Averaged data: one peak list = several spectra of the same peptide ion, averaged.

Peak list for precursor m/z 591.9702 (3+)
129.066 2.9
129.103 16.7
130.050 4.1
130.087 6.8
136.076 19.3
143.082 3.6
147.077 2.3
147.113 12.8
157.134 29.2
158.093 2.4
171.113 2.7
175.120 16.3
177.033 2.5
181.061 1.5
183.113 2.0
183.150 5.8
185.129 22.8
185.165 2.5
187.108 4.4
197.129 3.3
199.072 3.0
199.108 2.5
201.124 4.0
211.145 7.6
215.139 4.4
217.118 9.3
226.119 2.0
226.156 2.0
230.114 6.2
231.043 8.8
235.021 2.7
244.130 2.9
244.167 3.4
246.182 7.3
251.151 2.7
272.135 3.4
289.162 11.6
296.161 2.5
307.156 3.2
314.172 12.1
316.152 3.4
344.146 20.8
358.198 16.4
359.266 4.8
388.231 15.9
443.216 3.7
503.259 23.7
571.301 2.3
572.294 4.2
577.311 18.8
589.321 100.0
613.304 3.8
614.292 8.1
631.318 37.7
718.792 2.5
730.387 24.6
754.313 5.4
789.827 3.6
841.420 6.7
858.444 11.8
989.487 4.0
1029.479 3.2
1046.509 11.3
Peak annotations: y1 (175.12) | y2 (289.16) | y3 (388.23) | y4 (503.26) | y5 (631.32) | y6 (730.39) | y7 (858.44) | y8 (989.49) | y9 (1046.51) | b11++ (572.29) | y1-NH3 (158.09) | y2-NH3 (272.14) | y5-H2O (613.30) | y5-NH3 (614.29) | y5-H2O++ (307.16) | y7-NH3 (841.42) | y9-NH3 (1029.48)
First choice: RRIAAGCGMQVQDVNR (prob. 99%)
Formula: C70H124N28O22S2; Calculated monoisotopic mass: 1772.8886 Da; Explained intensity: 32%; Cleavages seen: 9 of 15; Source protein: Signal recognition particle protein (ffh, P0AGD7); Residues whose order the peaks leave open: R1-C7

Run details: The sample was prepared from Escherichia coli. Fragmentation: HCD.